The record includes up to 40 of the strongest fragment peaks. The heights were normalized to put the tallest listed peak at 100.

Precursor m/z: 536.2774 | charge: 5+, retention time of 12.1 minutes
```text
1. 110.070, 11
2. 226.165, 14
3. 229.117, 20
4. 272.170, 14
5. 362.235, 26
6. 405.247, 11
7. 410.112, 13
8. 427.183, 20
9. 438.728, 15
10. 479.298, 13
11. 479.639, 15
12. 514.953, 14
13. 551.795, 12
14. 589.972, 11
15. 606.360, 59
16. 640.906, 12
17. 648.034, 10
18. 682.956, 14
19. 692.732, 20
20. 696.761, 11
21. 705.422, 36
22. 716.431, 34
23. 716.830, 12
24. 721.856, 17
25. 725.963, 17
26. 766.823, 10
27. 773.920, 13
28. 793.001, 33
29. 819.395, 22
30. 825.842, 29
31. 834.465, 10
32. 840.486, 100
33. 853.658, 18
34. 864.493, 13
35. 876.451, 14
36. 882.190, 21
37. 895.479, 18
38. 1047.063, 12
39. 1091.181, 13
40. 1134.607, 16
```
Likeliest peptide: (tmtpro)-GPFVEAEVPDVDLEC(cam)PD(-h2o)AK(tmtpro)
Assignment confidence: low
Neutral mass: 2676.351 Da
Labelled peaks:
ion	m/z
y1(2+)	226.165
y4	716.431
y5	876.451
y5(2+)	438.728
b1	362.235
b3	606.360
b4	705.422
b5	834.465
int(PDVD)	427.183

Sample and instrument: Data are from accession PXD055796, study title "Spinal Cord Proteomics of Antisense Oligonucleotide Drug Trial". This sample is of Homo sapiens origin. The protease used was trypsin. Acquired on Orbitrap Astral with HCD.